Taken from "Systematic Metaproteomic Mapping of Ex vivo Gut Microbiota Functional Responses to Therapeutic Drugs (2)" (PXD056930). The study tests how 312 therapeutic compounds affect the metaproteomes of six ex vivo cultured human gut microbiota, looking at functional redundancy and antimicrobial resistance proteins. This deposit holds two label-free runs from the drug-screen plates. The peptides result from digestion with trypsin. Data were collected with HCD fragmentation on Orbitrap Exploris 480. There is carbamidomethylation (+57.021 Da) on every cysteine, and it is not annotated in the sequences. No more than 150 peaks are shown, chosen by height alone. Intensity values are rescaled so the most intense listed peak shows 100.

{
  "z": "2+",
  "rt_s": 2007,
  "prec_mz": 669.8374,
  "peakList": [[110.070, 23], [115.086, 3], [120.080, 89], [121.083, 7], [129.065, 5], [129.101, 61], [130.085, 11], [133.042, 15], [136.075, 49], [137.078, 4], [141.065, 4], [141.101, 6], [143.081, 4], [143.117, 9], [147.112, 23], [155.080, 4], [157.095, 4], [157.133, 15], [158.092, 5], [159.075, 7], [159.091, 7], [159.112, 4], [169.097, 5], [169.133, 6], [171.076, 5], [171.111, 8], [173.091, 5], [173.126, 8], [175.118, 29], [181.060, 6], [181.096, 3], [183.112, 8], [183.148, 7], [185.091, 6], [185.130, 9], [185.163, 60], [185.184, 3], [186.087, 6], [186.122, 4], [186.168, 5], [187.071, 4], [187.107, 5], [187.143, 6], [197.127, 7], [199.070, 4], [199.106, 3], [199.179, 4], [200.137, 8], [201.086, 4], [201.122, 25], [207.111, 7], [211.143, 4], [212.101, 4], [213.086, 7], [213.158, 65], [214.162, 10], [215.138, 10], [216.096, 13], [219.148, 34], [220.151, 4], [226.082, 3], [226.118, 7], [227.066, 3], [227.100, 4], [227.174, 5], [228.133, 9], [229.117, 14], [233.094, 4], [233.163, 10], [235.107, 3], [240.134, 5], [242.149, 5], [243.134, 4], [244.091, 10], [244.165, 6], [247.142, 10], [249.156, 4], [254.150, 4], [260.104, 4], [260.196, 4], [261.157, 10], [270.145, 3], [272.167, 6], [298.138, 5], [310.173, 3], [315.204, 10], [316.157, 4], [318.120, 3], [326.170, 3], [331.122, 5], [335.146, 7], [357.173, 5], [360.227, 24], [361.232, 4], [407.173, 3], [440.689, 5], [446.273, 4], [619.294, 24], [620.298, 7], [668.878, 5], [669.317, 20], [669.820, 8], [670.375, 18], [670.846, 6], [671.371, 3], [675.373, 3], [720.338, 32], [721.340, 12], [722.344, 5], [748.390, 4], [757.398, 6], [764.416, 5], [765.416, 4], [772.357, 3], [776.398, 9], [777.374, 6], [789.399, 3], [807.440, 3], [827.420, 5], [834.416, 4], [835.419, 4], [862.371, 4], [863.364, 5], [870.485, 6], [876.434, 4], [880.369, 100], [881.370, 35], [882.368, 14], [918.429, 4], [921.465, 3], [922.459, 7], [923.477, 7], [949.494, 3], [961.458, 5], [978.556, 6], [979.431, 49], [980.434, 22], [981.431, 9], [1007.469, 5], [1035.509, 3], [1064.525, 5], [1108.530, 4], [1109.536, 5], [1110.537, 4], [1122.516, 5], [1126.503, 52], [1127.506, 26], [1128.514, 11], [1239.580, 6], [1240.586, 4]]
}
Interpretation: VLFVCTGNICR - 0.99
PTMs: only the fixed ones
Molecular formula: C57H95N17O16S2
Calculated monoisotopic mass: 1337.6584 Da
Precursor mass error: +1.4 ppm
Bonds covered: 8 of 10
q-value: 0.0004
Neutral mass: 1337.660 Da
Order not shown by the fragments: G7-I9
Ions assigned: 880.369 [y7], 120.080 [Imm-F], 213.158 [b2], 185.163 [a2], 1126.503 [y9], 979.431 [y8], 881.370 [y7 isotope], 219.148 [internal FV-CO], 720.338 [y6], 175.118 [y1], 1127.506 [y9 isotope], 619.294 [y5], 360.227 [b3], 980.434 [y8 isotope], 133.042 [Imm-C(cam)], 882.368 [y7 2nd isotope], 721.340 [y6 isotope], 1128.514 [y9 2nd isotope], 233.163 [internal LF-CO], 214.162 [b2 isotope], 247.142 [internal FV], 261.157 [internal LF], 228.133 [internal NI], 981.431 [y8 2nd isotope], 200.137 [internal NI-CO], 335.146 [y2], 159.075 [internal TG], 121.083 [Imm-F isotope], 620.298 [y5 isotope], 1239.580 [y10], 158.092 [y1-NH3], 440.689 [y7^2+], 722.344 [y6 2nd isotope], 260.104 [internal VC], 361.232 [b3 isotope], 1240.586 [y10 isotope], 220.151 [internal FV-CO isotope], 141.065 [internal TG-H2O], 862.371 [y7-H2O], 407.173 [internal FVC], 318.120 [y2-NH3]